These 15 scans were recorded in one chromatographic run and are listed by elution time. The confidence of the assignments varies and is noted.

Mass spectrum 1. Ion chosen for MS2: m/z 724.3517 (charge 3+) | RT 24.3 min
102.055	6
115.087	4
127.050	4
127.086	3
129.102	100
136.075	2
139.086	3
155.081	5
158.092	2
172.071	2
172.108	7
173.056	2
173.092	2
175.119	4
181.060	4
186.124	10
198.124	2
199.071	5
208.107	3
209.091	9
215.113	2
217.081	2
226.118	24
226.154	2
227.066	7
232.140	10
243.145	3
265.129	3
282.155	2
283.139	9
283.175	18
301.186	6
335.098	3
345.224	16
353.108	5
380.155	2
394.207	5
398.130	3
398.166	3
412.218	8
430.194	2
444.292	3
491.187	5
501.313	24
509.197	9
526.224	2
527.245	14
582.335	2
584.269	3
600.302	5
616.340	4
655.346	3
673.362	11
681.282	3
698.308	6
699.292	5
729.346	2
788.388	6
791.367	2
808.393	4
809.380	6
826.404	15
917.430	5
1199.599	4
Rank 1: not identified
Neutral mass: 2170.033 Da

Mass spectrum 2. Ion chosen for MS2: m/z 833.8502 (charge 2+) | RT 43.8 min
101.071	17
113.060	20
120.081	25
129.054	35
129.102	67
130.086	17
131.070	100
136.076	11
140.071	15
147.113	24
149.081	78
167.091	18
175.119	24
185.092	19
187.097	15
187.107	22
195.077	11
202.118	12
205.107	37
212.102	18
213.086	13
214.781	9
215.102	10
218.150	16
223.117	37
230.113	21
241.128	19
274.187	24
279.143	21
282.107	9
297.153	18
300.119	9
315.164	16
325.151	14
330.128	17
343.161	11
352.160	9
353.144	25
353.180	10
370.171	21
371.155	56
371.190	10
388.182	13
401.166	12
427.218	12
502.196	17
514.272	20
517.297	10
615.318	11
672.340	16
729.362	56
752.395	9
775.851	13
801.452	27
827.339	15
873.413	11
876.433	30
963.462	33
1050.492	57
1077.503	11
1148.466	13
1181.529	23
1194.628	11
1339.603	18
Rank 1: QTSAMSSFGGTGGGS[+79.9663]VR (confidence 95%)
Mods: phosphorylation on S15
Error: +2.4 ppm
Explained intensity: 40%
Neutral mass: 1665.686 Da
Marked peaks:
m/z 1050.492: y12-H3PO4
m/z 371.155: b4-NH3
m/z 729.362: y9-H3PO4
m/z 963.462: y11-H3PO4
m/z 876.433: y10-H3PO4
m/z 120.081: Imm-F
m/z 175.119: y1
m/z 274.187: y2
m/z 1181.529: y13-H3PO4
m/z 230.113: b2
m/z 370.171: b4-H2O
m/z 514.272: y6-H3PO4
m/z 212.102: b2-H2O
m/z 1339.603: y15-H3PO4
m/z 101.071: a1
m/z 502.196: b5-NH3
m/z 672.340: y8-H3PO4
m/z 827.339: y9
m/z 1148.466: y12
m/z 388.182: b4
m/z 213.086: b2-NH3
m/z 202.118: a2
m/z 615.318: y7-H3PO4
m/z 300.119: b3-NH3

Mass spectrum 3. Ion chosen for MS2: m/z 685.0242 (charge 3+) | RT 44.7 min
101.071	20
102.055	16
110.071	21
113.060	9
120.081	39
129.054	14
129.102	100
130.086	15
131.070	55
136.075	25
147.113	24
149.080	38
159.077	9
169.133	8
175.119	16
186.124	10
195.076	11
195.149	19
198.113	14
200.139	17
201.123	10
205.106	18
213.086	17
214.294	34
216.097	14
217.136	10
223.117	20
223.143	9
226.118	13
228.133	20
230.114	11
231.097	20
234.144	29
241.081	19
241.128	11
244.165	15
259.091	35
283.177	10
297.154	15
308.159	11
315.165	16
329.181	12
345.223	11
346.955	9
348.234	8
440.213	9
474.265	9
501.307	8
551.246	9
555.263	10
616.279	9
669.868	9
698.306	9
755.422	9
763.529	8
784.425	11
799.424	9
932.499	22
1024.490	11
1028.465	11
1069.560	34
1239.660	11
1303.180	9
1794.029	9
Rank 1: EELNTQVAVHSEQIQISK (confidence 90%)
Mods: none
Error: +1.0 ppm
Explained intensity: 37%
Neutral mass: 2052.051 Da
Termini: one end was not made by the enzyme
Marked peaks:
m/z 129.102: y1-H2O
m/z 259.091: b2
m/z 1069.560: y9
m/z 234.144: y2
m/z 147.113: y1
m/z 932.499: y8
m/z 110.071: Imm-H
m/z 101.071: Imm-Q
m/z 231.097: a2
m/z 241.081: b2-H2O
m/z 102.055: a1
m/z 130.086: y1-NH3
m/z 329.181: int(LNT)
m/z 1239.660: y11
m/z 784.425: y14(2+)
m/z 669.868: y12(2+)
m/z 698.306: b6-NH3

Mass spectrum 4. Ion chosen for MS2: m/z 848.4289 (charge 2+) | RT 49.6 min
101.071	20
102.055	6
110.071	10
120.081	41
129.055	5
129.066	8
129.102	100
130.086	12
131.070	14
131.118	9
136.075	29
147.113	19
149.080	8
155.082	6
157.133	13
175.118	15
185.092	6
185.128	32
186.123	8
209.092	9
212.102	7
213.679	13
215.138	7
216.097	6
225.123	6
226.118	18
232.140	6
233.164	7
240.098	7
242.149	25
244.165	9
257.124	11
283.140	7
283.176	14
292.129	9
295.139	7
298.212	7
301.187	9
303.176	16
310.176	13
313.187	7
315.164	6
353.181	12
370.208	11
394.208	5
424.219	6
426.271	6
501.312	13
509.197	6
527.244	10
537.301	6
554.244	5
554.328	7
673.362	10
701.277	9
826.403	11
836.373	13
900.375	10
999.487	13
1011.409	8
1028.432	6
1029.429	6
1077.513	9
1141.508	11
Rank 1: LALQQLQAQM[+15.9949]EDYK isolated at M+1 (confidence 99%)
Mods: oxidation on M10
Explained intensity: 47%
Neutral mass: 1694.843 Da (M+1 peak)
Marked peaks:
m/z 129.102: y1-H2O
m/z 185.128: b2
m/z 136.075: Imm-Y
m/z 101.071: Imm-Q
m/z 147.113: y1
m/z 157.133: a2
m/z 836.373: y7-CH4SO
m/z 310.176: y2
m/z 130.086: y1-NH3
m/z 370.208: int(LQQ)
m/z 1141.508: y9
m/z 900.375: y7
m/z 701.277: y5
m/z 1077.513: y9-CH4SO
m/z 1011.409: y8-NH3
m/z 554.328: b5
m/z 298.212: b3
m/z 313.187: int(ALQ)
m/z 1029.429: y8 13C
m/z 1028.432: y8
m/z 426.271: b4
m/z 537.301: b5-NH3
m/z 102.055: Imm-E
m/z 554.244: y4

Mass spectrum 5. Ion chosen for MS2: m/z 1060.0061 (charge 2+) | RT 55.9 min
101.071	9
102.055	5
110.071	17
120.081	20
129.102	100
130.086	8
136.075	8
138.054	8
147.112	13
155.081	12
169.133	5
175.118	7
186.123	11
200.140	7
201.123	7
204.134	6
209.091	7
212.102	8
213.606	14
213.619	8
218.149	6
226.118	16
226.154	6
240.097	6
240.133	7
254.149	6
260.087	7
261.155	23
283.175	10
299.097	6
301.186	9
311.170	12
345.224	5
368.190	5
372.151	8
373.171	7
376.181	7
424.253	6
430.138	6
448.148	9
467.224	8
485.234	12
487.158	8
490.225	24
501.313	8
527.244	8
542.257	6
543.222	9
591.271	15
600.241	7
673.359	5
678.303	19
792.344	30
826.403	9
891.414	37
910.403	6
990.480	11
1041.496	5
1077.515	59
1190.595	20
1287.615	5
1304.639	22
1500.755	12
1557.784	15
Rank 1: LSGDGMGPVNISVVNSTGGN[+0.9840]GGK isolated at M+1 (confidence 90%)
Mods: deamidation on N20
Explained intensity: 66%
Neutral mass: 2117.998 Da (M+1 peak)
Marked peaks:
m/z 129.102: y1-H2O
m/z 1077.515: y12
m/z 891.414: y10
m/z 792.344: y9
m/z 490.225: y6
m/z 261.155: y3
m/z 1304.639: y14
m/z 1190.595: y13
m/z 678.303: y8
m/z 591.271: y7
m/z 1557.784: y17
m/z 147.112: y1
m/z 1500.755: y16
m/z 155.081: int(GP)
m/z 311.170: int(PVN)
m/z 990.480: y11
m/z 186.123: y2-H2O
m/z 543.222: b6-H2O
m/z 130.086: y1-NH3
m/z 260.087: int(SGD)
m/z 373.171: b4
m/z 201.123: b2
m/z 600.241: b7-H2O
m/z 376.181: y4
m/z 240.133: b3-H2O
m/z 254.149: int(GPV)
m/z 204.134: y2
m/z 424.253: int(PVNI)
m/z 910.403: b10-H2O
m/z 1287.615: y14-NH3
m/z 1041.496: b11
m/z 368.190: int(GPVN)

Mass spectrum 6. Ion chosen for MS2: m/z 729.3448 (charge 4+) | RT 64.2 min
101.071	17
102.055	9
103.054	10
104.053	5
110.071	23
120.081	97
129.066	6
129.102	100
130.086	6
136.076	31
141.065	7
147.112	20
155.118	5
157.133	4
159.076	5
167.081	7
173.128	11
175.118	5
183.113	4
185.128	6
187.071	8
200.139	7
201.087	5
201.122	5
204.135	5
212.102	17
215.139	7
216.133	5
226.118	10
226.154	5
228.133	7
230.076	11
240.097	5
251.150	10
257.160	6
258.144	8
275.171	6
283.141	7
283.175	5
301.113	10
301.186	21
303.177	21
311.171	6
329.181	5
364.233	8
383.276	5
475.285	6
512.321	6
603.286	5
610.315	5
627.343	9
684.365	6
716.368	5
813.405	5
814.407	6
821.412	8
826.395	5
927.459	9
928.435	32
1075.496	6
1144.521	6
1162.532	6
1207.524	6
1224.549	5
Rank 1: RLLEDGEDFSLNDALDSSNSMQTVQK isolated at M+2 (confidence 85%) / RLLEDGEDFSLN[+0.9840]DALDSSNSMQTVQK isolated at M+1 (confidence 10%)
Mods: none
Explained intensity: 57%
Neutral mass: 2913.350 Da (M+2 peak)
Marked peaks (first sequence):
m/z 129.102: y1-H2O
m/z 120.081: Imm-F
m/z 928.435: b8
m/z 147.112: y1
m/z 101.071: Imm-Q
m/z 301.113: int(NDA)
m/z 627.343: b5
m/z 102.055: Imm-E
m/z 821.412: y7
m/z 258.144: y2-NH3
m/z 130.086: y1-NH3
m/z 257.160: y2-H2O
m/z 1075.496: b9
m/z 475.285: y4
m/z 814.407: b7 13C
m/z 684.365: b6
m/z 1162.532: b10
m/z 1144.521: b10-H2O
m/z 512.321: b4
m/z 311.171: int(QTV-H2O)
m/z 275.171: y2
m/z 1207.524: y11-NH3
m/z 104.053: Imm-M
m/z 813.405: b7
m/z 329.181: int(QTV)
m/z 1224.549: y11
m/z 383.276: b3
m/z 610.315: b5-NH3
m/z 716.368: y6-H2O

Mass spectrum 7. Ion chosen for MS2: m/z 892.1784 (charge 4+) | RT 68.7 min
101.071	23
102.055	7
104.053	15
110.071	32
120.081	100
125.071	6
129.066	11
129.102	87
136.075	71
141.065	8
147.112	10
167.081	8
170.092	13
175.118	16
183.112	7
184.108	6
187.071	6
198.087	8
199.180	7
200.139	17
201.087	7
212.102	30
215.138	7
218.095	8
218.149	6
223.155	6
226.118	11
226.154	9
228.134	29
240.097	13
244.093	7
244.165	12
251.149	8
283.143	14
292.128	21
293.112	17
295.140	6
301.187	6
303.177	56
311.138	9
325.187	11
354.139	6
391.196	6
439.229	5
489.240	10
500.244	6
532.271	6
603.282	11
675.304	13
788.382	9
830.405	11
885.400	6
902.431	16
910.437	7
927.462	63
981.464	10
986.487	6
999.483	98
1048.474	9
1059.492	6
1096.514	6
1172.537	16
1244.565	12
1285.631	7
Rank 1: ADAQQNKFNKD[-18.0106]QQSAFYEILNMPNLNEEQR (confidence 10%) / AD[-18.0106]AQQNKFNKDQQSAFYEILNMPNLNEEQR (confidence 10%) / ADAQQNKFNKDQQS[-18.0106]AFYEILNMPNLNEEQR (confidence 5%)
Neutral mass: 3564.684 Da
Marked peaks (first sequence):
m/z 120.081: Imm-F
m/z 999.483: y8
m/z 136.075: Imm-Y
m/z 303.177: y2
m/z 212.102: int(PN)
m/z 228.134: int(LN)
m/z 101.071: Imm-Q
m/z 200.139: int(LN-CO)
m/z 293.112: int(YE)
m/z 175.118: y1
m/z 902.431: y7
m/z 104.053: Imm-M
m/z 283.143: int(FY-CO)
m/z 240.097: b3-H2O
m/z 675.304: y5
m/z 1244.565: y10
m/z 226.118: int(KD[-18.0106])
m/z 325.187: int(PNL)
m/z 981.464: y8-H2O
m/z 1048.474: b18(2+)
m/z 788.382: y6
m/z 311.138: int(FY)
m/z 244.093: int(NE)
m/z 102.055: Imm-E
m/z 500.244: y8(2+)
m/z 184.108: int(PN-CO)
m/z 187.071: b2
m/z 354.139: int(D[-18.0106]QQ)
m/z 885.400: y7-NH3
m/z 439.229: int(PNLN)

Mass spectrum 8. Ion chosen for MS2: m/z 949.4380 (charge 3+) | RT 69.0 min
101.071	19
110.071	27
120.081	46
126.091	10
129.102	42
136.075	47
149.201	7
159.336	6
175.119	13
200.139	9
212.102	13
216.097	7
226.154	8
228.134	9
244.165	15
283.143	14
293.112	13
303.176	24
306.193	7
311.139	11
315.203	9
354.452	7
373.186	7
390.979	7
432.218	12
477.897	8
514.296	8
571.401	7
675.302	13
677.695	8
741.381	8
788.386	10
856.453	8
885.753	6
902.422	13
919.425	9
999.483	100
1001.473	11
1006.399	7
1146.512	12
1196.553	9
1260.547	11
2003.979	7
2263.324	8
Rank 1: FNKDQQSAFYEILN[+0.9840]M[+15.9949]PNLNEEQR isolated at M+1 (confidence 40%) / FN[+0.9840]KDQQSAFYEILNM[+15.9949]PNLNEEQR isolated at M+1 (confidence 35%) / FN[+0.9840]KDQQ[+0.9840]SAFYEILNM[+15.9949]PNLNEEQR (confidence 5%)
Neutral mass: 2845.292 Da (M+1 peak)
Marked peaks (first sequence):
m/z 999.483: y8
m/z 136.075: Imm-Y
m/z 120.081: Imm-F
m/z 303.176: y2
m/z 101.071: Imm-Q
m/z 283.143: int(FY-CO)
m/z 212.102: int(PN)
m/z 675.302: y5
m/z 293.112: int(YE)
m/z 175.119: y1
m/z 902.422: y7
m/z 1146.512: y9
m/z 432.218: y3
m/z 311.139: int(FY)
m/z 788.386: y6
m/z 228.134: int(NL)
m/z 919.425: b8
m/z 200.139: int(NL-CO)
m/z 373.186: b3-NH3
m/z 216.097: int(QS)

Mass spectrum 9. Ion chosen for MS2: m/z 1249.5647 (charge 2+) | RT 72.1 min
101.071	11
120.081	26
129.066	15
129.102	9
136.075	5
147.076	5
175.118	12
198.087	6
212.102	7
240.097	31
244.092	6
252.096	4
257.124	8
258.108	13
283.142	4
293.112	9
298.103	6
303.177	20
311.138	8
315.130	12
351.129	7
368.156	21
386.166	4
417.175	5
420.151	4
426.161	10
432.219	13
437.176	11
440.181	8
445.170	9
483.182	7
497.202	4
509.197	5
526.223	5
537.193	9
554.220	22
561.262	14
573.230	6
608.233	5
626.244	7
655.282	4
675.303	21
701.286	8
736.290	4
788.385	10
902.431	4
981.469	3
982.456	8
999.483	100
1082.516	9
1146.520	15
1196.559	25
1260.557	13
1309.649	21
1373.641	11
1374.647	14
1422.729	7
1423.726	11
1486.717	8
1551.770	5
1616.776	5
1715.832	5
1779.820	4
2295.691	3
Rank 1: EQQN[+0.9840]AFYEILNM[+15.9949]PNLNEEQR isolated at M+1 (confidence 85%)
Mods: deamidation on N4 and oxidation on M12
Explained intensity: 78%
Neutral mass: 2497.115 Da (M+1 peak)
Marked peaks:
m/z 999.483: y8
m/z 240.097: b2-H2O
m/z 120.081: Imm-F
m/z 1196.559: y10-CH4SO
m/z 554.220: b5-H2O
m/z 1309.649: y11-CH4SO
m/z 675.303: y5
m/z 368.156: b3-H2O
m/z 303.177: y2
m/z 1146.520: y9
m/z 561.262: y4
m/z 1374.647: y11 13C
m/z 258.108: b2
m/z 1260.557: y10
m/z 432.219: y3
m/z 175.118: y1
m/z 315.130: int(QN[+0.9840]A)
m/z 1373.641: y11
m/z 1423.726: y12-CH4SO 13C
m/z 101.071: Imm-Q
m/z 788.385: y6
m/z 293.112: int(YE)
m/z 1082.516: y9-CH4SO
m/z 1486.717: y12
m/z 257.124: int(QQ)
m/z 982.456: y8-NH3
m/z 440.181: int(FYE)
m/z 701.286: b6-H2O
m/z 311.138: int(FY)
m/z 1422.729: y12-CH4SO
m/z 212.102: int(PN)
m/z 483.182: b4-H2O
m/z 244.092: int(QN[+0.9840])
m/z 136.075: Imm-Y
m/z 1551.770: y13-CH4SO
m/z 386.166: b3
m/z 497.202: int(N[+0.9840]AFY)
m/z 902.431: y7
m/z 283.142: int(FY-CO)
m/z 981.469: y8-H2O

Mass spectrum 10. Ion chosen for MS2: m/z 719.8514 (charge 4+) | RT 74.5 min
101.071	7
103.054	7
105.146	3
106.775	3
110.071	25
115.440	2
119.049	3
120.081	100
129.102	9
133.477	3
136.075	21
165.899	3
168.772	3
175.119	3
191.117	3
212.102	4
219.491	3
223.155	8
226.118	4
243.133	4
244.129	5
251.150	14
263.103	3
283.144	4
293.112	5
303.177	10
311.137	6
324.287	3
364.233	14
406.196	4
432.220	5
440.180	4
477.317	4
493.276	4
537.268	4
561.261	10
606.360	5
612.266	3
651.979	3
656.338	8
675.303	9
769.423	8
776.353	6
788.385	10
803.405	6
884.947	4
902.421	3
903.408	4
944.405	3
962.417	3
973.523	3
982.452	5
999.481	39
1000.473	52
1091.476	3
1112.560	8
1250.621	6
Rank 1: FN[+0.9840]KEQQN[+0.9840]AFYEILHLPNLNEEQR (confidence 55%) / FN[+0.9840]KEQQNAFYEILHLPN[+0.9840]LNEEQR (confidence 30%)
Neutral mass: 2875.376 Da
Marked peaks (first sequence):
m/z 120.081: Imm-F
m/z 999.481: y8
m/z 110.071: Imm-H
m/z 136.075: Imm-Y
m/z 251.150: int(LH)
m/z 364.233: int(ILH)
m/z 788.385: y6
m/z 561.261: y4
m/z 303.177: y2
m/z 675.303: y5
m/z 1112.560: y9
m/z 223.155: int(LH-CO)
m/z 101.071: Imm-Q
m/z 311.137: int(FY)
m/z 776.353: b6
m/z 244.129: int(N[+0.9840]K)
m/z 293.112: int(YE)
m/z 432.220: y3
m/z 982.452: y8-NH3
m/z 283.144: int(FY-CO)
m/z 243.133: int(EI)
m/z 440.180: int(FYE)
m/z 212.102: int(PN)
m/z 493.276: int(EILH)
m/z 477.317: int(ILHL)
m/z 406.196: int(YEI)
m/z 962.417: b8
m/z 263.103: b2
m/z 1091.476: b9-H2O
m/z 944.405: b8-H2O
m/z 175.119: y1
m/z 902.421: y7

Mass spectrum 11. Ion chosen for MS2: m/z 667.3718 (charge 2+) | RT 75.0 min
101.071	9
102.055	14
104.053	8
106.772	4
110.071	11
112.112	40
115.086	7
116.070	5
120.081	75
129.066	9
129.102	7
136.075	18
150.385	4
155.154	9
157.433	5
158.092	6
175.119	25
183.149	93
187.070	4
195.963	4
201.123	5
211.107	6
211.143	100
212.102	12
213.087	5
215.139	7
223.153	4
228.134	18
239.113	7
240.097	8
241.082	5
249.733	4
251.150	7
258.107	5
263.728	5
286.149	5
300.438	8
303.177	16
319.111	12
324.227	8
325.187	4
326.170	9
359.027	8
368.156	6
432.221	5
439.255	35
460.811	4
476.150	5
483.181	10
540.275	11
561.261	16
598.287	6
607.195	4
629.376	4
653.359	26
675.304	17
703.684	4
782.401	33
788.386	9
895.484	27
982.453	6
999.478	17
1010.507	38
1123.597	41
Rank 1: [+26.0157]-LALDIEITTYR (confidence 85%)
Mods: an acetaldehyde adduct on the N-terminus
Error: +0.1 ppm
Explained intensity: 55%
Neutral mass: 1332.729 Da
Marked peaks:
m/z 211.143: b2
m/z 183.149: a2
m/z 1123.597: y9
m/z 112.112: a1
m/z 1010.507: y8
m/z 439.255: b4
m/z 782.401: y6
m/z 895.484: y7
m/z 653.359: y5
m/z 175.119: y1
m/z 136.075: Imm-Y
m/z 102.055: Imm-E
m/z 540.275: y4
m/z 324.227: b3
m/z 215.139: int(IT)
m/z 158.092: y1-NH3

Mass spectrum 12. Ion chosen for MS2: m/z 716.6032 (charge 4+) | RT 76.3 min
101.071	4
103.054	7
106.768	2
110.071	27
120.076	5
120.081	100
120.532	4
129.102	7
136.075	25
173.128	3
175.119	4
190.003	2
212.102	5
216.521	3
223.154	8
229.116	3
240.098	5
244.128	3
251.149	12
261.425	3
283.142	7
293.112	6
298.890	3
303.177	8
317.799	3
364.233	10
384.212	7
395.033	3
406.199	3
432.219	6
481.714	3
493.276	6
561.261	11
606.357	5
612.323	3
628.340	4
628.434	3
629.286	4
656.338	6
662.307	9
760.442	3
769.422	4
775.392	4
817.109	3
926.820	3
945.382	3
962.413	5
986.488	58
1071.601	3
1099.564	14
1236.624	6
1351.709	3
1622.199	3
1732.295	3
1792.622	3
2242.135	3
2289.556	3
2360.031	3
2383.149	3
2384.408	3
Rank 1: FN[+0.9840]KEQQN[+0.9840]AFYEILHLPNLTEEQR (confidence 25%) / FN[+0.9840]KEQQ[+0.9840]NAFYEILHLPNLTEEQR (confidence 20%) / FN[+0.9840]KEQ[+0.9840]QNAFYEILHLPNLTEEQR (confidence 20%) / FNKEQQ[+0.9840]N[+0.9840]AFYEILHLPNLTEEQR (confidence 10%)
Neutral mass: 2862.384 Da
Marked peaks (first sequence):
m/z 120.081: Imm-F
m/z 986.488: y8
m/z 110.071: Imm-H
m/z 136.075: Imm-Y
m/z 1099.564: y9
m/z 251.149: int(LH)
m/z 561.261: y4
m/z 364.233: int(ILH)
m/z 662.307: y5
m/z 223.154: int(LH-CO)
m/z 303.177: y2
m/z 293.112: int(YE)
m/z 432.219: y3
m/z 1236.624: y10
m/z 493.276: int(EILH)
m/z 962.413: b8
m/z 212.102: int(PN)
m/z 101.071: Imm-Q
m/z 775.392: y6
m/z 175.119: y1
m/z 406.199: int(YEI)
m/z 481.714: b8(2+)
m/z 945.382: b8-NH3
m/z 244.128: int(N[+0.9840]K)

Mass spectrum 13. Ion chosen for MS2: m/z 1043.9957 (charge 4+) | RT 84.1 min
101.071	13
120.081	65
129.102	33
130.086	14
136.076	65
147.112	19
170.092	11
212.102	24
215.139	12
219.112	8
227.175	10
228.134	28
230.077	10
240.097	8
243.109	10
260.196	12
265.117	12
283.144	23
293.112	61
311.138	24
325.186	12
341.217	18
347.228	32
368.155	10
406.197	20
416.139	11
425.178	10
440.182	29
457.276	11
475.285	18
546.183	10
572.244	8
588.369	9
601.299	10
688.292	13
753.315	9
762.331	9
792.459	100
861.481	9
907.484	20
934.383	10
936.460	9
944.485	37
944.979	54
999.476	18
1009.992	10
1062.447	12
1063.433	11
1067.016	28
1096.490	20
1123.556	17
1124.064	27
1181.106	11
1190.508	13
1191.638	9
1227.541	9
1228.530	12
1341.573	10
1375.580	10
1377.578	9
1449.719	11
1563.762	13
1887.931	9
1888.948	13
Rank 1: ADN[+0.9840]NFNKEQQNAFYEILNMPNLNEEQRN[+0.9840]GFIQSLK (confidence 60%) / ADNN[+0.9840]FNKEQQNAFYEILNMPNLNEEQRN[+0.9840]GFIQSLK (confidence 35%)
Neutral mass: 4171.954 Da
Marked peaks (first sequence):
m/z 792.459: y7
m/z 120.081: Imm-F
m/z 136.076: Imm-Y
m/z 293.112: int(YE)
m/z 944.979: y16(2+) 13C
m/z 944.485: y16(2+)
m/z 129.102: y1-H2O
m/z 347.228: y3
m/z 440.182: int(FYE)
m/z 228.134: int(LN)
m/z 1067.016: y18(2+)
m/z 1124.064: y19(2+) 13C
m/z 311.138: int(FY)
m/z 212.102: int(PN)
m/z 283.144: int(FY-CO)
m/z 907.484: y8
m/z 406.197: int(YEI)
m/z 147.112: y1
m/z 341.217: int(ILN)
m/z 475.285: y4
m/z 1123.556: y19(2+)
m/z 130.086: y1-NH3
m/z 101.071: Imm-Q
m/z 688.292: b12(2+)
m/z 1563.762: y13
m/z 1888.948: y16 13C
m/z 1190.508: b10
m/z 1062.447: b9
m/z 260.196: y2
m/z 265.117: int(YE-CO)
m/z 325.186: int(PNL)
m/z 457.276: y4-H2O
m/z 1449.719: y12
m/z 416.139: b4
m/z 546.183: b5-NH3
m/z 243.109: int(QN)
m/z 227.175: int(IL)
m/z 230.077: int(N[+0.9840]N)
m/z 1009.992: y17(2+)
m/z 1375.580: b12
m/z 934.383: b8
m/z 588.369: y5
m/z 753.315: b13-NH3(2+)
m/z 1191.638: y10
m/z 1887.931: y16
m/z 219.112: int(AF)

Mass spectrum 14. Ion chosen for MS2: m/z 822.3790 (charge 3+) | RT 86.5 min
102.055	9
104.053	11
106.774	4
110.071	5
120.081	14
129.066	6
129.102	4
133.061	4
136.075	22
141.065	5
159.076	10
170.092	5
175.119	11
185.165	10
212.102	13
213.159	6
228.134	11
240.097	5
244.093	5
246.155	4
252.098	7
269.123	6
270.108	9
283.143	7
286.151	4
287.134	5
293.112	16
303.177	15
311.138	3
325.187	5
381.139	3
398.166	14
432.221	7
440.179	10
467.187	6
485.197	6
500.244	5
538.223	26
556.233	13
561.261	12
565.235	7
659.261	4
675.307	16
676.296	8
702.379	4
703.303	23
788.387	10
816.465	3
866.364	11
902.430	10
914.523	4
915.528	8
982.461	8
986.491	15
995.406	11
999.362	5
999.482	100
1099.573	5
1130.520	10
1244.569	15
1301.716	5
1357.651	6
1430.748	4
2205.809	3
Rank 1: [+26.0157]-DQQSAFYEILNMPNLNEEQR (confidence 90%)
Mods: an acetaldehyde adduct on the N-terminus
Error: -7.2 ppm
Explained intensity: 80%
Neutral mass: 2464.115 Da
Marked peaks:
m/z 999.482: y8
m/z 538.223: b5-H2O
m/z 703.303: b6
m/z 136.075: Imm-Y
m/z 293.112: int(YE)
m/z 675.307: y5
m/z 303.177: y2
m/z 1244.569: y10
m/z 120.081: Imm-F
m/z 398.166: b3
m/z 556.233: b5
m/z 212.102: int(PN)
m/z 561.261: y4
m/z 995.406: b8
m/z 866.364: b7
m/z 175.119: y1
m/z 104.053: Imm-M
m/z 228.134: int(LN)
m/z 902.430: y7
m/z 440.179: int(FYE)
m/z 159.076: int(SA)
m/z 788.387: y6
m/z 1130.520: y9
m/z 270.108: b2
m/z 102.055: Imm-E
m/z 982.461: y8-NH3
m/z 283.143: int(FY-CO)
m/z 432.221: y3
m/z 252.098: b2-H2O
m/z 269.123: int(QSA-H2O)
m/z 467.187: b4-H2O
m/z 485.197: b4
m/z 1357.651: y11
m/z 500.244: y8(2+)
m/z 141.065: int(SA-H2O)
m/z 287.134: int(QSA)
m/z 244.093: int(NE)
m/z 325.187: int(PNL)
m/z 286.151: y2-NH3
m/z 381.139: b3-NH3
m/z 311.138: int(FY)

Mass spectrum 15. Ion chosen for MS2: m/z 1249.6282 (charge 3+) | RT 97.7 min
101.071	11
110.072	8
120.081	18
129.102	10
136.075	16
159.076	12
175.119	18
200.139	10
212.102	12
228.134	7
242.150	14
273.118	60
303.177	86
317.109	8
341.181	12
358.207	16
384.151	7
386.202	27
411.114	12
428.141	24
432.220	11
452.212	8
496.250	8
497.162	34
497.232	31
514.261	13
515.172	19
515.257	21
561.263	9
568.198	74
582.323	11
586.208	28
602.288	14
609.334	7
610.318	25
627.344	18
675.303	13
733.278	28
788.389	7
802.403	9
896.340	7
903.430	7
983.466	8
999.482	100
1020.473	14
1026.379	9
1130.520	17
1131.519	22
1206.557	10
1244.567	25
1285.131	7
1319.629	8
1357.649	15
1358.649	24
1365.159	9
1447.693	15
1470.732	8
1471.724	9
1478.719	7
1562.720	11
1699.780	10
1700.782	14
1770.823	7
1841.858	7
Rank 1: TGNLQLYDLASGTLLETIAAHDGALWSMSLSPDQR isolated at M+2 (confidence 99%)
Mods: none
Explained intensity: 47%
Neutral mass: 3745.863 Da (M+2 peak)
Marked peaks:
m/z 303.177: y2
m/z 273.118: b3
m/z 497.232: b5-NH3
m/z 386.202: b4
m/z 610.318: b6-NH3
m/z 515.257: y4
m/z 627.344: b6
m/z 175.119: y1
m/z 358.207: a4
m/z 136.075: Imm-Y
m/z 1447.693: y13
m/z 1020.473: y9
m/z 242.150: int(LQ)
m/z 602.288: y5
m/z 1700.782: y15 13C
m/z 514.261: b5
m/z 159.076: b2
m/z 101.071: Imm-Q
m/z 1562.720: y14
m/z 1699.780: y15
m/z 1206.557: y10
m/z 200.139: int(NL-CO)
m/z 802.403: y7
m/z 1319.629: y11
m/z 496.250: b5-H2O
m/z 110.072: Imm-H
m/z 1285.131: y24(2+)
m/z 609.334: b6-H2O
m/z 228.134: int(NL)
m/z 1841.858: y17
m/z 1770.823: y16

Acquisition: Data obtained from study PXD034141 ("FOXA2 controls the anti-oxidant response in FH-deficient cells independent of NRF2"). Species of origin: Mus musculus. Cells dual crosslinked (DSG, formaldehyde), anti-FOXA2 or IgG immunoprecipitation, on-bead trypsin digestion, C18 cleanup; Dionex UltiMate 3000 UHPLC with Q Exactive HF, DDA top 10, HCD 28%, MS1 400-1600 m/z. Protease used: trypsin. Acquisition details: instrument Q Exactive HF, fragmentation HCD.